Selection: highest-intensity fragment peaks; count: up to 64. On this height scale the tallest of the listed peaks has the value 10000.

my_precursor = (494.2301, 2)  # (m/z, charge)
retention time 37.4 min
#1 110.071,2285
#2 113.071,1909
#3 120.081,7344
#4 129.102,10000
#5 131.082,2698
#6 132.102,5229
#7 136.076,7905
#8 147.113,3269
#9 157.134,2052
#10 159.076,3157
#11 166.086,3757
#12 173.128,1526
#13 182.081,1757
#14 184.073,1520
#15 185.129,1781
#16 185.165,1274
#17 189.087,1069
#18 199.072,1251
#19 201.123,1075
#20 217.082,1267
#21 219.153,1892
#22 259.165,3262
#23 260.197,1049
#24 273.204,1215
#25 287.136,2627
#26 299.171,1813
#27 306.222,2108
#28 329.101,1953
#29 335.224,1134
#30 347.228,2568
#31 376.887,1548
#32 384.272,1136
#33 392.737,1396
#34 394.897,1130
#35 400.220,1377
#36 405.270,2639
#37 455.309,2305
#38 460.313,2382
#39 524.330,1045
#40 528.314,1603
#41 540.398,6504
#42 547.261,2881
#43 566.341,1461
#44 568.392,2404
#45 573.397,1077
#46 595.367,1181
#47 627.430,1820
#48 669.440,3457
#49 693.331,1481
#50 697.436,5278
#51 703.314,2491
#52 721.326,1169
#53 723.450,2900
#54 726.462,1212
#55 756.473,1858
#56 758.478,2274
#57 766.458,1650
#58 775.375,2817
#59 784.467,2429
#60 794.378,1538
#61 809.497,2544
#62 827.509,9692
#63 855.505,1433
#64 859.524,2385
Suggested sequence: RQFDSSTF [probable]
Modified residues: none; Theoretical neutral mass: 986.4458 Da; Error: -0.1 ppm; Bonds covered: 3 of 7; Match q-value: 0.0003
Fragment ions:
- y1, 166.09
- b4, 547.26
- b6, 721.33
- b6-H2O, 703.31
- a6, 693.33
- imm(F), 120.08
Another precursor seems to contribute: RVKALESAL (2+, m/z 493.80): y1 132.10, b3 384.27, b4 455.31, b5 568.39, b6 697.44, b7 784.47, b8 855.51

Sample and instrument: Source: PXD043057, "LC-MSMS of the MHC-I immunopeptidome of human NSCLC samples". The analysed material came from Homo sapiens. The sample: material: lung tumor tissue; clinical group: non-small cell lung carcinoma; extract: MHC class I immunoprecipitation (W6/32), eluted peptides. These peptides were analyzed without prior protease digestion. MS/MS acquired on orbitrap.